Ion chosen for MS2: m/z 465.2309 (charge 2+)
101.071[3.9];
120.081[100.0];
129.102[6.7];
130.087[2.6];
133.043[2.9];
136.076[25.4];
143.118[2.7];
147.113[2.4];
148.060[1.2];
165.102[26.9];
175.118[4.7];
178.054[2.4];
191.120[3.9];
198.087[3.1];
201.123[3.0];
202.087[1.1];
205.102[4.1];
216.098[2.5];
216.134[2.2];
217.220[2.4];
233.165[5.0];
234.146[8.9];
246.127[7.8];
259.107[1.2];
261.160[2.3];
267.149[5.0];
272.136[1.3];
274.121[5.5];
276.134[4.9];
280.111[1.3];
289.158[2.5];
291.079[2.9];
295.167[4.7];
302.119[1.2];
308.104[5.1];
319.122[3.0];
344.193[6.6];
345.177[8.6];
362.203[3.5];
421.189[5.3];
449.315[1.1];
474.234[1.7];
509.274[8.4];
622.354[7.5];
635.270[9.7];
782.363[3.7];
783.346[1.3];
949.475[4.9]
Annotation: 101.071 is Q immonium, 120.081 is F immonium, 129.102 is y(1)-H2O, 130.087 is y(1)-NH3, 133.043 is C(cam) immonium, 147.113 is y(1), 198.087 is QS-H2O internal, 216.098 is QS internal, 216.134 is y(2)-H2O, 233.165 is LF-CO internal, 234.146 is y(2), 246.127 is C(+57.02)L-CO internal, 261.160 is LF internal, 274.121 is C(+57.02)L internal, 276.134 is FQ internal, 280.111 is a(2), 308.104 is b(2), 344.193 is y(3)-H2O, 345.177 is y(3)-NH3, 362.203 is y(3), 421.189 is b(3), 509.274 is y(4), 622.354 is y(5), 783.346 is b(6)
Hits:
1) FC(+57.02)LFQSK (98%)
Chemical formula: C43H64N10O11S; Intensity explained: 63%; Bond coverage: 5 of 6; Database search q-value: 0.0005; From protein: Lactotransferrin (Ltf, P08071); Order taken from the database: F1-C2

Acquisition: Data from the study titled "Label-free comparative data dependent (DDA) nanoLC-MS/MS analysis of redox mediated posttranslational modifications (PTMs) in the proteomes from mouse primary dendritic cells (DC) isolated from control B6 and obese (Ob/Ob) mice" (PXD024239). The sample is from Mus musculus. The peptides come from proteins digested with trypsin. Measurements were performed with Q Exactive HF as the instrument.